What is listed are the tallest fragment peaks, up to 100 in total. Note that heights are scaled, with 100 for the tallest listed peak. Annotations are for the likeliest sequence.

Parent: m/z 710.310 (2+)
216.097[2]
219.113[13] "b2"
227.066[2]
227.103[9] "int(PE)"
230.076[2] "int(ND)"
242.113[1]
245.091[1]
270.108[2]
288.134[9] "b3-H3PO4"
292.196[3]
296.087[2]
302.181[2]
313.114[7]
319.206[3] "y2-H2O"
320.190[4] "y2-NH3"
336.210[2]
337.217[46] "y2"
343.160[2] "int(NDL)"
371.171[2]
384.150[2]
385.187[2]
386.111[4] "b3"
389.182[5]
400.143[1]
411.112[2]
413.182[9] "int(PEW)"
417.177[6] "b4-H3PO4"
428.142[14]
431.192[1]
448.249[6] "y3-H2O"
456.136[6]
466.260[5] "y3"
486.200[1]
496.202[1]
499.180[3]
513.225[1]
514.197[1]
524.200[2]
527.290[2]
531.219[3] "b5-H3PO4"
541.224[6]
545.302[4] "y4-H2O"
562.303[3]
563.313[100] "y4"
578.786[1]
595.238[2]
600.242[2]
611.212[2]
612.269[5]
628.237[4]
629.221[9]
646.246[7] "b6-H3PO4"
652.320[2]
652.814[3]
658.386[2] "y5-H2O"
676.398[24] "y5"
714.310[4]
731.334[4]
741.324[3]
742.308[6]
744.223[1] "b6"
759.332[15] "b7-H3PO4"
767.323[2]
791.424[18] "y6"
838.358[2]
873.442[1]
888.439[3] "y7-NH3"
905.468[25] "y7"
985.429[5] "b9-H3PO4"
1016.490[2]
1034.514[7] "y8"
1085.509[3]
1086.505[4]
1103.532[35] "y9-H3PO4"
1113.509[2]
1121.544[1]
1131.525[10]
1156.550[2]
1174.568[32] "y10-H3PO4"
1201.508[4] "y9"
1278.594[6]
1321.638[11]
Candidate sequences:
  FAS(ph)ENDLPEWK(+4) 99%
Modifications: phosphorylation on S3 and a SILAC label on K11
Chemical formula: C61H83[2H]4N14O23P
Explained intensity: 70%
Cleavages seen: 8 of 10
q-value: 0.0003
Source protein: Ran-specific GTPase-activating protein (RANBP1, P43487)
Location: 58-68
Protein's organism: Homo sapiens
Observed mass: 1418.605 Da
Order not shown by the fragments: F1-A2, W10-K11

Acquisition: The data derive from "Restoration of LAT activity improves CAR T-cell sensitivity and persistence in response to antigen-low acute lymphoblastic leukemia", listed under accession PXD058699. The biological material was derived from Homo sapiens. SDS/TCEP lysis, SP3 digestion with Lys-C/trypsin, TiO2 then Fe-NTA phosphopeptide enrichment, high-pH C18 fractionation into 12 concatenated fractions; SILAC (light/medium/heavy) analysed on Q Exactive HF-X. Proteins were subjected to digestion with trypsin. For these measurements the instrument was Q Exactive HF-X. Fragments with a clear isotope pattern were recalculated as singly charged ions.